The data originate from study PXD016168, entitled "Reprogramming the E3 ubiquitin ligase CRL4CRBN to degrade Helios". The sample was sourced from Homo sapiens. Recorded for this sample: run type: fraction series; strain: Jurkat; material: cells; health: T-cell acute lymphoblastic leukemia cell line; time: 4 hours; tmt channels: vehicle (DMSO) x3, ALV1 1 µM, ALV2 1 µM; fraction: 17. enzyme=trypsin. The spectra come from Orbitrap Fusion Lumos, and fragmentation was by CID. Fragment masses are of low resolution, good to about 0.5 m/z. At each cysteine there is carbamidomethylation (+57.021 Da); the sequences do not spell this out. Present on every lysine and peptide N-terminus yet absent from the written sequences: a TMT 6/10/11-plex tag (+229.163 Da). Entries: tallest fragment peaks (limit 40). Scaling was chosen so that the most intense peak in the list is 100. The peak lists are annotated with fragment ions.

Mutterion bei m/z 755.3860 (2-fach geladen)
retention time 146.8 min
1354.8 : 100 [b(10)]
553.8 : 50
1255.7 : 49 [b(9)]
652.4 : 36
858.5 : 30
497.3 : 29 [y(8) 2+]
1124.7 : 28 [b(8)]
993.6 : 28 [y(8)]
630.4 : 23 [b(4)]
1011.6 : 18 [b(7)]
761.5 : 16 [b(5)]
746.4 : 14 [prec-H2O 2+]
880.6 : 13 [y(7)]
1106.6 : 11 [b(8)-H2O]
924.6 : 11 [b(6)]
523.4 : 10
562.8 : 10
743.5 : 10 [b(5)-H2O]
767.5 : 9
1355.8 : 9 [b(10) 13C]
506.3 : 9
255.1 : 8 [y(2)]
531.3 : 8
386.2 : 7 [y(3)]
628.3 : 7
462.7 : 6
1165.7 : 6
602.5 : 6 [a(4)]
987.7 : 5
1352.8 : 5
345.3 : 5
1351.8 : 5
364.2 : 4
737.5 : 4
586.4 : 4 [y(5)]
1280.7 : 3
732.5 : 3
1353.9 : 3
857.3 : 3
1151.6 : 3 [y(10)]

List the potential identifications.
ETGLMYSIMVH [99%]